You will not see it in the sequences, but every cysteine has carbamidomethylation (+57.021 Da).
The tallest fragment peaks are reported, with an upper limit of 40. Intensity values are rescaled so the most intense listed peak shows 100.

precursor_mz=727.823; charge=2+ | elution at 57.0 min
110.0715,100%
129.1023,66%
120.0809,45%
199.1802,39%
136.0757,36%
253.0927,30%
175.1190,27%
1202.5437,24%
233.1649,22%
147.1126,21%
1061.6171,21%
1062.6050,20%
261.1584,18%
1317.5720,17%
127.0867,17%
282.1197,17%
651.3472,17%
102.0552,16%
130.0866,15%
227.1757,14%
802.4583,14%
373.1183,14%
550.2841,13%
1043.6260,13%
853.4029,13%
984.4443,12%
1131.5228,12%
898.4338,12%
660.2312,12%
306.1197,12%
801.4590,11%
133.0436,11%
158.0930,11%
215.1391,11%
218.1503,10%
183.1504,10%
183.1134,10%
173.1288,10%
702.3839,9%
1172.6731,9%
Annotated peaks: y1 +R 175.1190; y5 651.3472; y7 +SD 853.4029; y8 +M 984.4443; y9 +F 1131.5228; y10 +A 1202.5437; y11 +D 1317.5720; b2 +HD 253.0927; y1-NH3 158.0930; b3-H2O 306.1197; imm E 102.0552; imm H 110.0715; imm F 120.0809; imm Y 136.0757
Proposed sequence: HDAFMSDLEAYR (confidence 0.99)
PTMs: none
Formula: C63H91N17O21S
Monoisotopic mass: 1453.6296 Da
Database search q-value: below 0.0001
Residues the ladder does not order: S6-D7, L8-Y11

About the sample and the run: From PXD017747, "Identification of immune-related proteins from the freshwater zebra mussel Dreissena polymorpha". This one is from Dreissena polymorpha. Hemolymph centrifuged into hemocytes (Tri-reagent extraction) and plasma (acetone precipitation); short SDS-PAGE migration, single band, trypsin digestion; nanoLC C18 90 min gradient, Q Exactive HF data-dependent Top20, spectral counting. For digestion, trypsin was used. MS instrument: Q Exactive HF.